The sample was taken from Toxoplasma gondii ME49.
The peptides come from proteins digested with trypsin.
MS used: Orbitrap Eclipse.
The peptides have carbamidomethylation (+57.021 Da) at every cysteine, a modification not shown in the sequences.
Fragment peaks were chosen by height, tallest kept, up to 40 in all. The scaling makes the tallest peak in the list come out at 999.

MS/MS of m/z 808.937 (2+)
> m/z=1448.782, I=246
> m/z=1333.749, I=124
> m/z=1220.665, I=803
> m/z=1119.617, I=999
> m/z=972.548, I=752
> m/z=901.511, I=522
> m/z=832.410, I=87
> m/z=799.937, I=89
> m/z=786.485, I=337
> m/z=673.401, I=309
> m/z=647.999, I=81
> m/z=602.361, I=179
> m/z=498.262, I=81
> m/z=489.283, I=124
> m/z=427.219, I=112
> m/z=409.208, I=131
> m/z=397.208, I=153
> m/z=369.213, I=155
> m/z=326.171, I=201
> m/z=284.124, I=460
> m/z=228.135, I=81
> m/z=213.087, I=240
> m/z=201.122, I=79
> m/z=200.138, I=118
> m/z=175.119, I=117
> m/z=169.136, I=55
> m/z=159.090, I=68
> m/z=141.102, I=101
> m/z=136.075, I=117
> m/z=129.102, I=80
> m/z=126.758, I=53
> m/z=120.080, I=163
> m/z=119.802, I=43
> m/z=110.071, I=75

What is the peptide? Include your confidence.
1. APDLTFADLAISNLR: firm, 99%

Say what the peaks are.
ion	m/z
imm. F	120.080
a(2)	141.102
y(1)	175.119
internal NL-28	200.138
internal IS	201.122
internal PD	213.087
internal NL	228.135
b(3)	284.124
internal PDL	326.171
a(4)	369.213
b(4)	397.208
internal PDLT	427.219
y(4)	489.283
y(5)	602.361
y(6)	673.401
y(7)	786.485
precursor-18(2+)	799.937
y(8)	901.511
y(9)	972.548
y(10)	1119.617
y(11)	1220.665
y(12)	1333.749
y(13)	1448.782

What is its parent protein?
KRUF family protein (TGME49_323000, S8EMU0), residues 725 to 739 (not unique: other genes encoding it, 4).

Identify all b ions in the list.
b3 and b4.

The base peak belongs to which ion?
m/z 1119.617 corresponds to y(10), i.e. the last 10 residues (FADLAISNLR), charge 1+.

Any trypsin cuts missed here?
None present.